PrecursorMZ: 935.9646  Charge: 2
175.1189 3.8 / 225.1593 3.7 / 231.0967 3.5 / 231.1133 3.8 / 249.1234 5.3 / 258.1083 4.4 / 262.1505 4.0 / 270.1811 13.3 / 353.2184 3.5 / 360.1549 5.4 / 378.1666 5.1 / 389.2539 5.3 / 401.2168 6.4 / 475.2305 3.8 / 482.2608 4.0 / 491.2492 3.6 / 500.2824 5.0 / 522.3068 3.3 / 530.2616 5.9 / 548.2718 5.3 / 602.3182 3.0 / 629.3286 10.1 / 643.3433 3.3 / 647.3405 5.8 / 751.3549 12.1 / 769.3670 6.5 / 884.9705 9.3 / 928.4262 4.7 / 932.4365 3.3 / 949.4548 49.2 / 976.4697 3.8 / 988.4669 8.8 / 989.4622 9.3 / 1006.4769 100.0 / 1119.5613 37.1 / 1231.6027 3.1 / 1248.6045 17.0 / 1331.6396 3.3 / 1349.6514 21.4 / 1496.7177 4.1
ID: unknown
Neutral mass: 1869.915 Da

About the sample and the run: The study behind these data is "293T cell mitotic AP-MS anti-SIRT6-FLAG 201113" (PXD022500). The sample was obtained from Homo sapiens. Conditions of this sample: strain: HEK293T; material: cells; treatment: paclitaxel (mitotic arrest); time: mitosis; medium: DMEM with 10% fetal bovine serum; extract: anti-FLAG immunoprecipitation, in-gel digest. Enzyme used for proteolysis: trypsin. The fragmentation method was HCD, and the measurements were made on Q Exactive HF.